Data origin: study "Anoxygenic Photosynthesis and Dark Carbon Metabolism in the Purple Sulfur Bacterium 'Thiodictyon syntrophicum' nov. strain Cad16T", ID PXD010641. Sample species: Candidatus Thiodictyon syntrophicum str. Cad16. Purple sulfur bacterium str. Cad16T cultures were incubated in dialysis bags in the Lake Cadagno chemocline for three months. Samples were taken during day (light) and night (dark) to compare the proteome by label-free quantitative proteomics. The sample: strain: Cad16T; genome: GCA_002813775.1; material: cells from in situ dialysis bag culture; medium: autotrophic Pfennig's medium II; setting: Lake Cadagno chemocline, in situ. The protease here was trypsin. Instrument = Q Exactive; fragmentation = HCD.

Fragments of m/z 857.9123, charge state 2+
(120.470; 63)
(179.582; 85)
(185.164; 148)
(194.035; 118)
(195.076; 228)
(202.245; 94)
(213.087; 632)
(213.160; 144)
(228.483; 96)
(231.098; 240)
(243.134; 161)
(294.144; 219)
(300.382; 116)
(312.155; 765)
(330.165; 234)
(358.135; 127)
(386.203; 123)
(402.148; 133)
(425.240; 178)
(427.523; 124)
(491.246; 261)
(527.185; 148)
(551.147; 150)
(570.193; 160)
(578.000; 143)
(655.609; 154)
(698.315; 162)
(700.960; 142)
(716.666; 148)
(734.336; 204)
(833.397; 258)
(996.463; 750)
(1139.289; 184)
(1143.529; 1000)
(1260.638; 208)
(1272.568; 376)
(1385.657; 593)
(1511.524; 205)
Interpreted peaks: [(491.246, "y4"), (734.336, "y6"), (833.397, "y7"), (996.463, "y8"), (1143.529, "y9"), (1272.568, "y10"), (1385.657, "y11"), (231.098, "b2"), (330.165, "b3"), (386.203, "y3-H2O"), (213.087, "b2-H2O"), (312.155, "b3-H2O"), (425.240, "b4-H2O"), (185.164, "int(VL-CO)"), (213.160, "int(VL)"), (243.134, "int(LE)")]
Possible identities:
  ETVLEFYVNESEQK	99%
Modified residues: none
Theoretical neutral mass: 1713.8097 Da
Explained intensity: 65%
Bond coverage: 8 of 13
From protein: NYN domain-containing protein (THSYN_27910, A0A2K8UFL8)
Organism: Candidatus Thiodictyon
Residues whose order the peaks leave open: E1-T2, N9-E10, S11-K14